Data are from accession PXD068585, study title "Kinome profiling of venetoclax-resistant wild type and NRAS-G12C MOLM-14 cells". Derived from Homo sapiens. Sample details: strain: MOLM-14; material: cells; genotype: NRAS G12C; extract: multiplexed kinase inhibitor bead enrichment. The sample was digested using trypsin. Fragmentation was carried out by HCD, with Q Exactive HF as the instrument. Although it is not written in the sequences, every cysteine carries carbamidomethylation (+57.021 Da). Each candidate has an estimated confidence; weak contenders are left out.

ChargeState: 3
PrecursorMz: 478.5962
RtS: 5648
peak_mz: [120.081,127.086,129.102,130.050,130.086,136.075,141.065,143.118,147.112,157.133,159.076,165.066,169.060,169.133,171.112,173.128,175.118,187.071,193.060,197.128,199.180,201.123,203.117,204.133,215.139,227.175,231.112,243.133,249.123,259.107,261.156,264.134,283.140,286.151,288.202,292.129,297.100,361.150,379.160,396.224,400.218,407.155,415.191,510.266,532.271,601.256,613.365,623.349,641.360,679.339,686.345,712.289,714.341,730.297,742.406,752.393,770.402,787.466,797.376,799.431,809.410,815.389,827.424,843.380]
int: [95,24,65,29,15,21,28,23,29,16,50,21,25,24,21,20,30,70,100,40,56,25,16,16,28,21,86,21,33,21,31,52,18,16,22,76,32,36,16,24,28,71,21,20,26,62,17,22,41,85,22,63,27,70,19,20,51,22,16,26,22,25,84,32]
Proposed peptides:
1. [Delta:H(2)C(2)]-LGAQLADLHLDNK, 35%
Neutral mass: 1432.767 Da
Marked peaks: 129.10: y1-H2O; 197.13: b2; 261.16: y2; 147.11: y1; 169.13: a2; 396.22: b4; 130.09: y1-NH3